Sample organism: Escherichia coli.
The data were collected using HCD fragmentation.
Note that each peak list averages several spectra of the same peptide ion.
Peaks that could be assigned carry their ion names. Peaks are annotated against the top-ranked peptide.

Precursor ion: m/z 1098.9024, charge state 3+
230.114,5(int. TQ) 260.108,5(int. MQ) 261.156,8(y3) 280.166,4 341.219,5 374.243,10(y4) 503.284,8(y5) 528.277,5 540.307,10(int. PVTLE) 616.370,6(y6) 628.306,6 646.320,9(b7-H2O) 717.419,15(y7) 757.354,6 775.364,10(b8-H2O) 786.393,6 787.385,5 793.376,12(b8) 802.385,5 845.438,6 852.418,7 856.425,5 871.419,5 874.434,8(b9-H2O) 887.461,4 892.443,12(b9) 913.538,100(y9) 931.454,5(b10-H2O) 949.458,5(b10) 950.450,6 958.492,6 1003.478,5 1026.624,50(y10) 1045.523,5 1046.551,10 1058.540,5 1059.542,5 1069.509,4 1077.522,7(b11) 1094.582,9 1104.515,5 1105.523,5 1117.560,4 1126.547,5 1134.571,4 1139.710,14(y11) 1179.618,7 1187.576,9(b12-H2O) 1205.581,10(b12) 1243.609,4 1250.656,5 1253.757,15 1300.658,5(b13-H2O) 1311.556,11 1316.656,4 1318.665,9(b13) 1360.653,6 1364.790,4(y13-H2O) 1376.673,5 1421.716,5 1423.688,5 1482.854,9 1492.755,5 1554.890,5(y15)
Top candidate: VAFTGSTEVGQQIMQYATQN[Deamidated]IIPVTLELGGK
Assignment confidence: 0.50
Other contenders: VAFTGSTEVGQQIMQ[Deamidated]YATQNIIPVTLELGGK 0.45; VAFTGSTEVGQQIMQYATQ[Deamidated]NIIPVTLELGGK 0.05
Too few site-determining ions to place the modification firmly.
Protein match: Aldehyde dehydrogenase B (aldB, P37685)
Organism: Escherichia coli